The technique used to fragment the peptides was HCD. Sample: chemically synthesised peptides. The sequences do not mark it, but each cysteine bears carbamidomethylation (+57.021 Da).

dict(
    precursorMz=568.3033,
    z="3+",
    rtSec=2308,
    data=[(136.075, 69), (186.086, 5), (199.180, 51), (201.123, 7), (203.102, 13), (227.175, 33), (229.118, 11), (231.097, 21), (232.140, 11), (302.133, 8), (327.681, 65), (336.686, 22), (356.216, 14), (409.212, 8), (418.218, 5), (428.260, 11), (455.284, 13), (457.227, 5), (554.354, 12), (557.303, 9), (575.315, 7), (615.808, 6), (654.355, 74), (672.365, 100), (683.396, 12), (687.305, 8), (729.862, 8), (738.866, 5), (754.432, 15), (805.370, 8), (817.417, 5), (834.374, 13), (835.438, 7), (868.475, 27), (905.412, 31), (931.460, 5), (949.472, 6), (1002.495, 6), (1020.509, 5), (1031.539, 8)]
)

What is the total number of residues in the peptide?
15 residues long.

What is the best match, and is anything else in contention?
  IIEVVEANYPETLGR | almost certain

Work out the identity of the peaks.
imm Y 136.075
internal AN 186.086
a2 199.180
internal EV-CO 201.123
internal ET-CO 203.102
b2 227.175
internal EV 229.118
internal ET 231.097
y2 232.140
y6-H2O²⁺ 327.681
y6²⁺ 336.686
b3 356.216
y7-H2O²⁺ 409.212
y7²⁺ 418.218
y4-H2O 428.260
b4 455.284
internal EVVE 457.227
b5 554.354
y5-H2O 557.303
y5 575.315
y11-H2O²⁺ 615.808
y6-H2O 654.355
y6 672.365
b6 683.396
y13-H2O²⁺ 729.862
y13²⁺ 738.866
b7 754.432
y7-H2O 817.417
b8 868.475
y8-H2O 931.460
y8 949.472
y9-H2O 1002.495
y9 1020.509
b9 1031.539

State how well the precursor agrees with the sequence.
Computed m/z 568.3052, giving -3.3 ppm error.

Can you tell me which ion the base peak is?
mz=672.365; ion=y6; description=the last 6 residues (PETLGR), charge 1+

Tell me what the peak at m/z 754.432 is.
Ion b7 is the peak at m/z 754.432: the first 7 residues (IIEVVEA), charge 1+.